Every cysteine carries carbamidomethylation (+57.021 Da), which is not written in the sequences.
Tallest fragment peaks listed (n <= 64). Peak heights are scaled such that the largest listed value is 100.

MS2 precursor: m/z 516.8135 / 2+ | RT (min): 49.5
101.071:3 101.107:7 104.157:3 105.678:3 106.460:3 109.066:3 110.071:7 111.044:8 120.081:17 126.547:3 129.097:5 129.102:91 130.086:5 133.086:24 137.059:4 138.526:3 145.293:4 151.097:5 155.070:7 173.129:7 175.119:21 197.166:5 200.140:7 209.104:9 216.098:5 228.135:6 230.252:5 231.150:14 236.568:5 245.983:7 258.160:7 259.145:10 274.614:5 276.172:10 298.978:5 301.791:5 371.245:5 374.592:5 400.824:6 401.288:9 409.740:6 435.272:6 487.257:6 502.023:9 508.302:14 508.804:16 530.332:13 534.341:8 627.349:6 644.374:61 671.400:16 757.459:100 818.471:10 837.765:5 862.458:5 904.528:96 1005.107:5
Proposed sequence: KFINELLR (prob. 99%)
PTMs: none
Calculated monoisotopic mass: 1031.6128 Da
Mass error: -0.3 ppm
Bond coverage: 6 of 7
Order not shown by the fragments: none
Peaks accounted for: [(175.119, "y1 +R"), (401.288, "y3 +LL"), (530.332, "y4 +E"), (644.374, "y5 +N"), (757.459, "y6 +I"), (904.528, "y7 +F"), (276.172, "b2 +KF"), (627.349, "y5-NH3"), (258.160, "b2-H2O"), (259.145, "b2-NH3"), (371.245, "b3-H2O"), (101.107, "a1"), (508.302, "p-NH3++"), (200.140, "IN-CO internal"), (228.135, "IN internal"), (120.081, "F immonium"), (508.804, "p-NH3++ isotope")]

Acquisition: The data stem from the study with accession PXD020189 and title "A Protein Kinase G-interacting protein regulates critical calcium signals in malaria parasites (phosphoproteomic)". The sample was sourced from Plasmodium berghei ANKA. The study examines how the cGMP-dependent protein kinase PKG controls calcium signals in malaria parasites through its partner protein ICM1. Phosphoproteomic analysis in Plasmodium berghei gametocytes maps a densely phosphorylated ICM1 region whose phosphorylation depends on PKG activity. Proteolysis: trypsin. Run on Orbitrap Fusion Lumos.